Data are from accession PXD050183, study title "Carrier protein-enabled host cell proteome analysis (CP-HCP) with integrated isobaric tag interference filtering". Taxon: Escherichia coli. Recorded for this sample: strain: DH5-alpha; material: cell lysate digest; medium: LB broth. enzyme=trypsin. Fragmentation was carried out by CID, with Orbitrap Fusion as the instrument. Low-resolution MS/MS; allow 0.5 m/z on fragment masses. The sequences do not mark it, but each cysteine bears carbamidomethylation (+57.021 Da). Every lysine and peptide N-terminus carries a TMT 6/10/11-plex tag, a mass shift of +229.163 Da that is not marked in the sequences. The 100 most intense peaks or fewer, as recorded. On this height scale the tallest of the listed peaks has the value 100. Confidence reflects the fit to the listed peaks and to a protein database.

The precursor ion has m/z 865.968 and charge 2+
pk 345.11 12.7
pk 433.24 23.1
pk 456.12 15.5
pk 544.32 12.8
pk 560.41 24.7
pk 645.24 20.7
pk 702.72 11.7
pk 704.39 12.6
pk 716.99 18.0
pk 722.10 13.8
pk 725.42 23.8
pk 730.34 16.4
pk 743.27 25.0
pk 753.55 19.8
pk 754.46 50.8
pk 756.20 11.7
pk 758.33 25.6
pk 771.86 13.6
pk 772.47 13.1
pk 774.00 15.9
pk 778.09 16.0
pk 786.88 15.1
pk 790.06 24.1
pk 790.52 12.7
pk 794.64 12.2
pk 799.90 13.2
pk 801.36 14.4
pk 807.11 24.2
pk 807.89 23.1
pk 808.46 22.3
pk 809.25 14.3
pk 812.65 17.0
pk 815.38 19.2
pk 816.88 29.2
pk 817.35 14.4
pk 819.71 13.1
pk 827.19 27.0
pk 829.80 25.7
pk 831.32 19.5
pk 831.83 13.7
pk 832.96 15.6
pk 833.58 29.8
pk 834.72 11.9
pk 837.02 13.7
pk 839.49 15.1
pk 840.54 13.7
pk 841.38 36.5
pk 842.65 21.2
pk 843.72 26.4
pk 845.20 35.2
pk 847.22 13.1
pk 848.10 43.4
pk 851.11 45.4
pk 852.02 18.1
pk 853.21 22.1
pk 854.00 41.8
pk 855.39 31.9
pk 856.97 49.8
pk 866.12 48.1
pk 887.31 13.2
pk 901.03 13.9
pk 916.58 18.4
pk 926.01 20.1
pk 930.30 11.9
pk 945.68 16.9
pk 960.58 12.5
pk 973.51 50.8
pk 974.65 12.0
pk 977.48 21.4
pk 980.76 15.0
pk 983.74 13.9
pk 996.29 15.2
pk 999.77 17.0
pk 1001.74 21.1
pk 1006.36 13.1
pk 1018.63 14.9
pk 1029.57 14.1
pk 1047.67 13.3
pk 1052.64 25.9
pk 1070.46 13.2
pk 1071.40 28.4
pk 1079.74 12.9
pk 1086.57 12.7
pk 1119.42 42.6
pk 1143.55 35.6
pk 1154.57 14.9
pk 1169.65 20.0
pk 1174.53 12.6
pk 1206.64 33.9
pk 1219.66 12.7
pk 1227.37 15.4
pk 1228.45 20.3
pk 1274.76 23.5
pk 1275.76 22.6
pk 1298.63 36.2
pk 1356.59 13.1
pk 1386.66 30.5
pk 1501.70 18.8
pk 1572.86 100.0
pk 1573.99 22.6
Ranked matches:
- DGWGITFYEGK - 0.99
Elemental formula: C76[13C]8H121N15[15N]2O22; Theoretical neutral mass: 1729.9081 Da; Cleavages seen: 7 of 10; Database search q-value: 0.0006; Observed mass: 1729.921 Da; Stretches of unproven order: G2-W3, T6-F7, G10-K11
Peak assignments: y6 973.51 | precursor-H2O^2+ 856.97 | b6-H2O 841.38 | b9 1298.63 | y8 1143.55 | y5-NH3 855.39 | y10 1386.66 | b5 758.33 | y4 725.42 | y2 433.24 | b4 645.24 | b8 1169.65 | y7 1086.57 | b1 345.11 | y6 M+1 974.65